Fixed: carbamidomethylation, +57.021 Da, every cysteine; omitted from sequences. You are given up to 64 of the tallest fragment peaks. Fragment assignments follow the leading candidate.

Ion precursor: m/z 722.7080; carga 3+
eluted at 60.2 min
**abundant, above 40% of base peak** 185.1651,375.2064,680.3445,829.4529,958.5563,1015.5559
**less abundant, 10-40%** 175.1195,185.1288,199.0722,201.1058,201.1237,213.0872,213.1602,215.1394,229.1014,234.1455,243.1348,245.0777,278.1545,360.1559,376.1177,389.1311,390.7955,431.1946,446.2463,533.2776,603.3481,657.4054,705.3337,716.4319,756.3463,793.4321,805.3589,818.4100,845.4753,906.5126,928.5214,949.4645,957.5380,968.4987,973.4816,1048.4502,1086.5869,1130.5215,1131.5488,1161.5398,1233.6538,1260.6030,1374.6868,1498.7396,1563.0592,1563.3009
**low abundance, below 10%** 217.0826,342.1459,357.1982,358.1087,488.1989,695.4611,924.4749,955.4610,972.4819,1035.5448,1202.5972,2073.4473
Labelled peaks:
  278.1545 y2
  375.2064 y3
  446.2463 y4
  533.2776 y5
  680.3445 y6
  793.4321 y7
  906.5126 y8
  1035.5448 y9
  213.1602 b2
  968.4987 b9
  1131.5488 b10
  1260.6030 b11
  357.1982 y3-18
  705.3337 y12-17(2+)
  185.1651 a2
Best candidate: IVGYVHANNYELLFSAPMK
Confidence: firm
Modified residues: none | Molecular formula: C101H152N24O27S | Calculated monoisotopic mass: 2165.0979 Da | Mass error: +1.9 ppm | Cleavages seen: 10 of 18 | Observed mass: 2165.102 Da

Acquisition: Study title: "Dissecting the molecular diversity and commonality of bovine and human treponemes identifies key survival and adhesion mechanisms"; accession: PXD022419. Recorded for this sample: organism: Treponema phagedenis; material: cell pellet. The digesting enzyme was trypsin. For these measurements the instrument was Q Exactive.